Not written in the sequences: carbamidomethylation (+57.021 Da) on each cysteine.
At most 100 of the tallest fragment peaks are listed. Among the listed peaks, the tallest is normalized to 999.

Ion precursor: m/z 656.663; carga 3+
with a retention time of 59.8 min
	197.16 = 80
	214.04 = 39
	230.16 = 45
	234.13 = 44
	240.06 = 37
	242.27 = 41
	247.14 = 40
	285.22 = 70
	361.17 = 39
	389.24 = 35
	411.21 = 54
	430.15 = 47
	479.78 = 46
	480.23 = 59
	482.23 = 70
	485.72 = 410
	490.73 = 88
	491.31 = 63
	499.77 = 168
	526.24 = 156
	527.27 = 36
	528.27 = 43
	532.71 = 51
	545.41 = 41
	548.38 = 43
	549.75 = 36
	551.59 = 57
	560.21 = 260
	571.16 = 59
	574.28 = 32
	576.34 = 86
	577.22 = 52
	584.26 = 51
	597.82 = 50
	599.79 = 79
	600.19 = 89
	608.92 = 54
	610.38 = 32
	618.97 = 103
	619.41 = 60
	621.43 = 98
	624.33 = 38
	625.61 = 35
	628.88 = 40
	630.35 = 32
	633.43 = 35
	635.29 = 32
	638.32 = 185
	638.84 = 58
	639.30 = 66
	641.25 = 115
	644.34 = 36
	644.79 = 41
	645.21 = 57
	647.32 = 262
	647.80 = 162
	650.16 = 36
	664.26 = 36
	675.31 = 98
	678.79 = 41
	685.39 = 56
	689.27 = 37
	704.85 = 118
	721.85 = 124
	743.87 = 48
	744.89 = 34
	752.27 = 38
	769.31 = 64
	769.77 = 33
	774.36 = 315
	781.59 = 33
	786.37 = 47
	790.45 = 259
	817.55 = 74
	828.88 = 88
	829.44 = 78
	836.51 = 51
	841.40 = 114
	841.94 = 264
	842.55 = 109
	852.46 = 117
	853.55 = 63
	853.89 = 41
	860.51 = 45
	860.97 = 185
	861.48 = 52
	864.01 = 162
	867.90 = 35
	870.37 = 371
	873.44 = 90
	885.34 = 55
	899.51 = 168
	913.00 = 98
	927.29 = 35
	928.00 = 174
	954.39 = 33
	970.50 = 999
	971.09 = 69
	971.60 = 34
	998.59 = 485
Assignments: 234.13 y2 +SK | 560.21 y4 +YY | 675.31 y5 +D | 774.36 y6 +V | 873.44 y7 +V | 970.50 y8 +P | 485.72 y8++ | 549.75 y9++ +K | 721.85 y12++ +DQT | 790.45 y13++ +H | 864.01 y14++ +F | 576.34 y14+++ | 899.51 y15++ +A | 928.00 y16++ +G | 618.97 y16+++ | 389.24 b4 | 526.24 b5 +H | 641.25 b6 +D | 769.31 b7 +Q | 870.37 b8 +T | 998.59 b9 +K | 499.77 b9++ | 597.82 b11++ +PV | 647.32 b12++ +V | 704.85 b13++ +D | 752.27 b7-NH3 | 490.73 b9-H2O++ | 638.32 b12-H2O++ | 600.19 y10++ or y15+++ | 527.27 b5 isotope
Proposed peptides: {"LGAFHDQTKPVVDYYSK": "99%"}
Calculated monoisotopic mass: 1966.9789 Da
Explained intensity: 57%
Bonds covered: 14 of 16
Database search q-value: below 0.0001
Source protein: Adenylate kinase active site lid domain-containing protein (AB1Y20_012175, A0AB34IQF8)
Precursor neutral mass: 1966.967 Da
Order taken from the database: S16-K17

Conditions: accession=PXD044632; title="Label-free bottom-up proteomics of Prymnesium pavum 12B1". Sample species: Prymnesium parvum. Experimental condition: strain: 12B1; material: lyophilized cell pellet; extract: tryptic peptides (urea/SDS lysate). Digestion of the proteins employed trypsin. MS/MS on Orbitrap Fusion, fragmentation by CID. Fragments were measured at unit resolution, so match them within 0.5 m/z.